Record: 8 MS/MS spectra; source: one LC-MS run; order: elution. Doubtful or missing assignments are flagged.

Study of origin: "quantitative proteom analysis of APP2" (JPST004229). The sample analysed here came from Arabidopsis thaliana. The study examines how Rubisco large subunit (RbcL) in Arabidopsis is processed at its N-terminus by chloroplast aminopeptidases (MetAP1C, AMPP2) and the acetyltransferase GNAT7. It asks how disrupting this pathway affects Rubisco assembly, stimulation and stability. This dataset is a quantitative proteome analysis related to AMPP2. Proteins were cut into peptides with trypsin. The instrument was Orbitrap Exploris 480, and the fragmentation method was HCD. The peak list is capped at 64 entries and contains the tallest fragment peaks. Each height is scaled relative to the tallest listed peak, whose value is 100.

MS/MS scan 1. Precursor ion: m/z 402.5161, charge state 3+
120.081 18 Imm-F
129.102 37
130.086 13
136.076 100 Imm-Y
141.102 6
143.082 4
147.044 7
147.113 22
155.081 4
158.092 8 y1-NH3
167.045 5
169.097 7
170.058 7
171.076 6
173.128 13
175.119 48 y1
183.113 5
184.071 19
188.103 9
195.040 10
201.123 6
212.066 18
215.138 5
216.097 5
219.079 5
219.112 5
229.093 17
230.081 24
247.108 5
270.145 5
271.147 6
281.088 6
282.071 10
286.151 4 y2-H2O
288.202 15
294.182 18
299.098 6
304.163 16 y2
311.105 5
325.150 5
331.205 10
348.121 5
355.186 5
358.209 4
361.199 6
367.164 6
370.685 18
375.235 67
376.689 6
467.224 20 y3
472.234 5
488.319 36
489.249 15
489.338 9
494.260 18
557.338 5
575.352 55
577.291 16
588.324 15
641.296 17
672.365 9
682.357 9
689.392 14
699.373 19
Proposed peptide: KM[Oxidation]FEDAYER at M+1
Conf.: uncertain, 40%

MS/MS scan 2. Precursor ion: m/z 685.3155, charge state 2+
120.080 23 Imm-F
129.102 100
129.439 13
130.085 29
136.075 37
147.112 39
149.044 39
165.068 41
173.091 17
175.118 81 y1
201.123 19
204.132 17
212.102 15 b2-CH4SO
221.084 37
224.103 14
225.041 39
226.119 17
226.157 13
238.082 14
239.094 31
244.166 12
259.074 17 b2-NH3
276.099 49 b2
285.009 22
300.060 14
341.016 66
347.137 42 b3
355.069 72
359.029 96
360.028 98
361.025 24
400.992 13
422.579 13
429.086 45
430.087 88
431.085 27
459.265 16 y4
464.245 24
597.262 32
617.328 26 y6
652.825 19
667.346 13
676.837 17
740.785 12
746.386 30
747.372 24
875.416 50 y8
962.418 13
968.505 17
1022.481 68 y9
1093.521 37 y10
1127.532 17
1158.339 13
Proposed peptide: M[Oxidation]QAFEESAGLNR at M+1
Conf.: secure, 99%
Modifications: oxidation on M1
Calculated mass: 1367.6140 Da
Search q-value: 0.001

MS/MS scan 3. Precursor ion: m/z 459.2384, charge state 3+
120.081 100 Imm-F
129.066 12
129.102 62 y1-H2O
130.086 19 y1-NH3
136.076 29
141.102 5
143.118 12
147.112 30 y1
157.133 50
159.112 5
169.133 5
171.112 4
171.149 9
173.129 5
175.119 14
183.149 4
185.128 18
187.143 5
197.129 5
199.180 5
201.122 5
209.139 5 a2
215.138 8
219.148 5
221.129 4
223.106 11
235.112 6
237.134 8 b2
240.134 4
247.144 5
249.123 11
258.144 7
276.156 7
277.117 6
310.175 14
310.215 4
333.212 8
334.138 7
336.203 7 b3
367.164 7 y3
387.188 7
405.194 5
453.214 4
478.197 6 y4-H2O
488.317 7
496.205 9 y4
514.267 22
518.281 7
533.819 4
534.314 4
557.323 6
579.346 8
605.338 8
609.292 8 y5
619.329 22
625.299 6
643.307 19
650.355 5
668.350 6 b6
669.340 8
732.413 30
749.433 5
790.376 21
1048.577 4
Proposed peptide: HVVFGQVIEGM[Dioxidation]K
Conf.: probable, 90%
Modifications: dioxidation on M11
Calculated mass: 1374.6966 Da
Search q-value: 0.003

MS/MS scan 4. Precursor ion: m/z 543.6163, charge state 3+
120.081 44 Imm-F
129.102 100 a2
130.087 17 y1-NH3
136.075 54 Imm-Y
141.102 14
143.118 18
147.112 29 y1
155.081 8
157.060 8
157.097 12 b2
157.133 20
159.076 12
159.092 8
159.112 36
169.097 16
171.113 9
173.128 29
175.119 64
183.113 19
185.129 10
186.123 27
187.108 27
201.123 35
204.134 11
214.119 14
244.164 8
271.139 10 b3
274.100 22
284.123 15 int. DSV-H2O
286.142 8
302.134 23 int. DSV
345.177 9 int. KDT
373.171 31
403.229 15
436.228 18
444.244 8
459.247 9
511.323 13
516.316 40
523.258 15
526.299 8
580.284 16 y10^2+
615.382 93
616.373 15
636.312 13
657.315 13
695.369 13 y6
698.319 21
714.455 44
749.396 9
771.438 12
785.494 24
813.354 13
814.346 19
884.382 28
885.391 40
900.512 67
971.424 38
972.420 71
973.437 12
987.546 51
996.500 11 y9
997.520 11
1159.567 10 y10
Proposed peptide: GVNVVYDSVGKDTFK at M+1
Conf.: favoured, 80%

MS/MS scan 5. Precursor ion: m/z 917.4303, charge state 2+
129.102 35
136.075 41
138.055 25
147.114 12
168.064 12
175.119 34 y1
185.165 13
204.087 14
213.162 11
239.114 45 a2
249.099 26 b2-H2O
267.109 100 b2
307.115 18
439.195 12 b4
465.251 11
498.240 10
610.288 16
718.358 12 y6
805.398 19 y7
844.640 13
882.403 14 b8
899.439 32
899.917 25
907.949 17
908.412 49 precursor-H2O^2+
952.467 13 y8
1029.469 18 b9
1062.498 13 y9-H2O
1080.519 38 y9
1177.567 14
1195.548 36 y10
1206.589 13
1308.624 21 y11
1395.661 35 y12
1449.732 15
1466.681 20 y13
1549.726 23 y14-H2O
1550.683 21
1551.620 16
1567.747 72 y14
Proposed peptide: HETASIDQFSW[Oxidation]GVANR
Conf.: favoured, 70%

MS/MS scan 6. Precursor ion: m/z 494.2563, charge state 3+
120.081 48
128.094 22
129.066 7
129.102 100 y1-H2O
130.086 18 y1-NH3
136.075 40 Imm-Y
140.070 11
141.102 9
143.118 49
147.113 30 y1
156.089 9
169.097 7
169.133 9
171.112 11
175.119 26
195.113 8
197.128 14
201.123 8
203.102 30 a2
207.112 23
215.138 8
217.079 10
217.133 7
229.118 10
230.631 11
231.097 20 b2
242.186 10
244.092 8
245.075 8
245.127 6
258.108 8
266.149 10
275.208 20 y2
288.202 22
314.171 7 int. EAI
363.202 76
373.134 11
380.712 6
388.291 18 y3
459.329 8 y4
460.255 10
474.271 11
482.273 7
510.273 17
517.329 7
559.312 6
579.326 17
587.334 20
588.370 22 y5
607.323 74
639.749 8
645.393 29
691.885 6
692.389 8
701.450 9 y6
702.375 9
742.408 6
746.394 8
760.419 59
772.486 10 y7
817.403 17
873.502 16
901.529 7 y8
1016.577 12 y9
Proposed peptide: TEAYDEAIEALKK
Conf.: secure, 99%
Modifications: none
Calculated mass: 1479.7457 Da
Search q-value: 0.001

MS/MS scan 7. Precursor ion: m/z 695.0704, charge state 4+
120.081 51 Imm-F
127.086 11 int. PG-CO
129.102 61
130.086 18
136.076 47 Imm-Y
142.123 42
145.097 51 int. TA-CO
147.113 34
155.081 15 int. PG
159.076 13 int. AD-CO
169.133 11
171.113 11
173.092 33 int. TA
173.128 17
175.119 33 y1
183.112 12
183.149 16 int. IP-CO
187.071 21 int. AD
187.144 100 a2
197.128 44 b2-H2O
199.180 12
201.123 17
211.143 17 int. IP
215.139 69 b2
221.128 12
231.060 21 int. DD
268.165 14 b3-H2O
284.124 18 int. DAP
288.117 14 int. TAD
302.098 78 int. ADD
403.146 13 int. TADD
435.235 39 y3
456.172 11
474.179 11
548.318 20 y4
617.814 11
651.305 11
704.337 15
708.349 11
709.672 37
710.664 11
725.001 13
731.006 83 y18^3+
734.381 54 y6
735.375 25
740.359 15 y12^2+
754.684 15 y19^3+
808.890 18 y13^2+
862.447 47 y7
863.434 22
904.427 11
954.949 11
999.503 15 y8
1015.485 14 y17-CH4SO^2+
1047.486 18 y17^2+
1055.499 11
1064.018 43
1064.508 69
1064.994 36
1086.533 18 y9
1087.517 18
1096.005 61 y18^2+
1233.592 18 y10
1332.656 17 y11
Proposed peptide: ITADDAPGETW[Trp->Kynurenin]HM[Oxidation]VFSHQGEIPYR
Conf.: probable, 85%
Modifications: oxidation to kynurenine on W11 and oxidation on M13
Calculated mass: 2776.2551 Da
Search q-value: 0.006

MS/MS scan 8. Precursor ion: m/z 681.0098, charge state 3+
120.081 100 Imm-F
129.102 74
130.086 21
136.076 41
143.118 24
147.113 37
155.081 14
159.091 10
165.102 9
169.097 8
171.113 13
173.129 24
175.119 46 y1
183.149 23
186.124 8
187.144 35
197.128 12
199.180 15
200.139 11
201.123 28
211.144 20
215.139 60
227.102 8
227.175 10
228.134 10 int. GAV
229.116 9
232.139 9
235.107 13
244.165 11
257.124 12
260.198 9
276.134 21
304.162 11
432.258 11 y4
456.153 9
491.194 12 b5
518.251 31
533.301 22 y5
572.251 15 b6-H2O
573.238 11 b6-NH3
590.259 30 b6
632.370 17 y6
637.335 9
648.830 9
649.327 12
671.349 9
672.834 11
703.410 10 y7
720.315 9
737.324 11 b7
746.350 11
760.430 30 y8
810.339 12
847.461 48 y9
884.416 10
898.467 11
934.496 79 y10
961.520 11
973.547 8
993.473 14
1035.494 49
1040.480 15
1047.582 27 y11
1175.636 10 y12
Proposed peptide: QGM[Oxidation]SAVFQQLSSGAVTSGLR at M+1
Conf.: secure, 98%
Modifications: oxidation on M3
Calculated mass: 2039.0106 Da
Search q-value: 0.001